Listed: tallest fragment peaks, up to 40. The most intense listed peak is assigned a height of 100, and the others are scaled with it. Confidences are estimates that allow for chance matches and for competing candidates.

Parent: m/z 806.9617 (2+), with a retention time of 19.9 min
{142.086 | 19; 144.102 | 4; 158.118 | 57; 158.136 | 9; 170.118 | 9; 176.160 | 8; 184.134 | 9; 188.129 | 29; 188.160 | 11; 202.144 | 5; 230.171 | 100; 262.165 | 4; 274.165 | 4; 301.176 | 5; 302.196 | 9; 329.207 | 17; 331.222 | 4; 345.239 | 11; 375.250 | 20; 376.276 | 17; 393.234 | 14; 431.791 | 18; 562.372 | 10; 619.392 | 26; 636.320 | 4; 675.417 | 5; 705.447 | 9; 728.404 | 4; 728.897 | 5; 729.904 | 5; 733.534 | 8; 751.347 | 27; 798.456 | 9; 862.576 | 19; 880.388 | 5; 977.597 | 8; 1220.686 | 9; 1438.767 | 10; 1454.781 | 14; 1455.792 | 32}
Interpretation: [TMT6plex]-YNEDEK[TMT6plex]K[TMT6plex], very high
Modifications: a TMT 6/10/11-plex tag on the N-terminus, a TMT 6/10/11-plex tag on K6 and a TMT 6/10/11-plex tag on K7 | Calculated monoisotopic mass: 1611.9077 Da | Precursor error: +0.7 ppm | Explained intensity: 37% | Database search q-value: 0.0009 | From protein: Kelch-like protein 40 (Klhl40, Q9D783) | Protein positions: 586-592 | Protein's organism: Mus musculus | Measured neutral mass: 1611.909 Da | Order taken from the database: N2-E3
What each peak is:
y1 +K[TMT6plex]	376.276
y2 +K[TMT6plex]	733.534
y3 +E	862.576
y4 +D	977.597
y6 +NE	1220.686
b1 +[TMT6plex]-Y	393.234
b3 +NE	636.320
b4 +D	751.347
b5 +E	880.388
parent-NH3++	798.456
whole tag	230.171

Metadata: The sample comes from Mus musculus. Sample conditions: strain: C57BL/6 background; material: tibialis anterior muscle; health: mixed: healthy and Duchenne muscular dystrophy models; time: 16 weeks of age; multiplexed genotypes: wild type, mdx, mdx52 (3 mice each); fraction: IEF fraction 65. Digestion enzyme: trypsin. The mass spectrometer used was Q Exactive, with HCD as the fragmentation method.